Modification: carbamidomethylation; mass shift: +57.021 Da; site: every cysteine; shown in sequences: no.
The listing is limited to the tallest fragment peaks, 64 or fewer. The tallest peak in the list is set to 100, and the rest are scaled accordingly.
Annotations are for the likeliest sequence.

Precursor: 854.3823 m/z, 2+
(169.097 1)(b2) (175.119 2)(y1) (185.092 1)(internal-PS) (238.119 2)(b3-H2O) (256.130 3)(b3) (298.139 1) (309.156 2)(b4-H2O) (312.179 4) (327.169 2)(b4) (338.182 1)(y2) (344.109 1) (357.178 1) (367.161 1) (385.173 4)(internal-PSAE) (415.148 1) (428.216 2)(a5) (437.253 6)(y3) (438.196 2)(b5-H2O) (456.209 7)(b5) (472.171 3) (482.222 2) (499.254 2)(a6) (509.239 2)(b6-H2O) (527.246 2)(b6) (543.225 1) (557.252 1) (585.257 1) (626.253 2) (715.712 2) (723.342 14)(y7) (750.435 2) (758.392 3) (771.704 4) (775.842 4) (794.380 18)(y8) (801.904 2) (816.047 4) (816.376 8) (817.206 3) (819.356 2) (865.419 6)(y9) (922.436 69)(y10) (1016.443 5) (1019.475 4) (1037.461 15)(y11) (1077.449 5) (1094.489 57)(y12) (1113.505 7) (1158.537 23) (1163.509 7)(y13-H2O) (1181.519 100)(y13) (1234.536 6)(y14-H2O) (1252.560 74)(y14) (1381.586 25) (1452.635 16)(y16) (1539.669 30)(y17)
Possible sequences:
1. APSAEASGDGAAGGGDVYR [99%]
PTMs: none
Elemental formula: C69H106N22O29
Calculated mass: 1706.7496 Da
Precursor mass error: +0.3 ppm
Explained intensity: 79%
Bonds covered: 14 of 18
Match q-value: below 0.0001
Precursor neutral mass: 1706.750 Da

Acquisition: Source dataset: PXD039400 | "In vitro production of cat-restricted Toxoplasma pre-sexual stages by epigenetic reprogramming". Species in the dataset: Homo sapiens and Toxoplasma gondii RH. The sample: strain: RH AP2XII-1 mAID / AP2XI-2 mAID; material: infected human foreskin fibroblast cells; genotype: AP2XII-1 and AP2XI-2 conditional double knockdown (auxin-inducible degron); treatment: indole-3-acetic acid (AP2 depletion); time: 48 h; medium: DMEM with 10% fetal bovine serum. Proteolytic enzyme: trypsin. These spectra were measured on Q Exactive HF.